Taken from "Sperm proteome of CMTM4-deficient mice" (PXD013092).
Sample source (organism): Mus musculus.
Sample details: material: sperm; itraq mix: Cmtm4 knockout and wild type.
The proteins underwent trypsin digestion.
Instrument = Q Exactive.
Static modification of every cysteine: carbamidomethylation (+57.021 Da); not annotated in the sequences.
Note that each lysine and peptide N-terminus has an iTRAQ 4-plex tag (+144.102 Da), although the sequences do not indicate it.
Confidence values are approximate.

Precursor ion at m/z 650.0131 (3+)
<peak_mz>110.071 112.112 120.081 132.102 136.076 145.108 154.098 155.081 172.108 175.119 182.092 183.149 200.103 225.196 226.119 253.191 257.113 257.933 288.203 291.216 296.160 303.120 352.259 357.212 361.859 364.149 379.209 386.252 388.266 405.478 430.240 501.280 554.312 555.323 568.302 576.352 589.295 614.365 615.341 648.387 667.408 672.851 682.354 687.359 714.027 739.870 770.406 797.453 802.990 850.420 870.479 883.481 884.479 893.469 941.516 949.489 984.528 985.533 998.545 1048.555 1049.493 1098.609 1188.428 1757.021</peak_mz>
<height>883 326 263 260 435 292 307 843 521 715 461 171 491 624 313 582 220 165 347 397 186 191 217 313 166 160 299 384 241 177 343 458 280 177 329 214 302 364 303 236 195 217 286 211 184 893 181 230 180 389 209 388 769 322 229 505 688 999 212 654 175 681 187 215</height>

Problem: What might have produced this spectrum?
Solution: VADALANAAGHLDDLPGAL (prob. 0.99)

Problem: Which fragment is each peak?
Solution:
mz,ion
110.071,imm(H)
132.102,y1
145.108,tag ion
200.103,internal-AAG
226.119,internal-PGA
357.212,y4
379.209,internal-AGHL
430.240,b3
501.280,b4
568.302,b11^2+
614.365,b5
682.354,b13^2+
739.870,b14^2+
870.479,b8
941.516,b9
998.545,b10

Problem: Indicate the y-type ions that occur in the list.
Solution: y1 and y4.